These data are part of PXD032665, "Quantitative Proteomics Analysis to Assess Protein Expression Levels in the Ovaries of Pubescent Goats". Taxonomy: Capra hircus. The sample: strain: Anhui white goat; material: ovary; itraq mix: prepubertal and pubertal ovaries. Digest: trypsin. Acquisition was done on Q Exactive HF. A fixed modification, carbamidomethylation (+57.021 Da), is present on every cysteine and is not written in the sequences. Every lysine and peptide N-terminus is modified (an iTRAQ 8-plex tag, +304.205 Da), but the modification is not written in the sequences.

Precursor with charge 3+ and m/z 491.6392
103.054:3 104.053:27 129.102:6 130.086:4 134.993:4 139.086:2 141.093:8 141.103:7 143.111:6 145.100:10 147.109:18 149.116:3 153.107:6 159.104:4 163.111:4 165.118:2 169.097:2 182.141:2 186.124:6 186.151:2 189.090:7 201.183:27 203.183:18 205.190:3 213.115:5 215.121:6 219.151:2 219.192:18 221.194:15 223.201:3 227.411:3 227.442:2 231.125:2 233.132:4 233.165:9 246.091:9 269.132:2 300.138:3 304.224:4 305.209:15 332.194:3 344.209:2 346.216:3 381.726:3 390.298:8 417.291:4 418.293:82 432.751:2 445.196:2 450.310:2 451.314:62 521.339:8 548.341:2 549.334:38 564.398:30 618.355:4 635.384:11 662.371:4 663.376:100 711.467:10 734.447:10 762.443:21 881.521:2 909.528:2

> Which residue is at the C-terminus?
Lysine, written K.

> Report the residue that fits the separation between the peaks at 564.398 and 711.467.
Gap of 147.069 observed, consistent with residue mass 147.068 for phenylalanine (F).

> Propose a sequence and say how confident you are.
LMNVFLK, probability 99%

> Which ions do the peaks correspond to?
ion	m/z
b3	663.38
b1	418.29
y1	451.31
b2	549.33
y2	564.40
imm. M	104.05
b4	762.44
tag ion	305.21
a3	635.38
y3	711.47
a4	734.45
internal MN	246.09
a2	521.34
a1	390.30

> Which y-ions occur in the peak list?
y1, y2 and y3.

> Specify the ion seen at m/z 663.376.
m/z 663.376 is labelled b3, which refers to the first 3 residues (LMN), charge 1+.

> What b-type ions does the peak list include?
b1, b2, b3 and b4.

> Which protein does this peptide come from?
Complement C3 (C3, Q2UVX4, Bos taurus), residues 789 to 795; number of other genes with the same peptide: 10.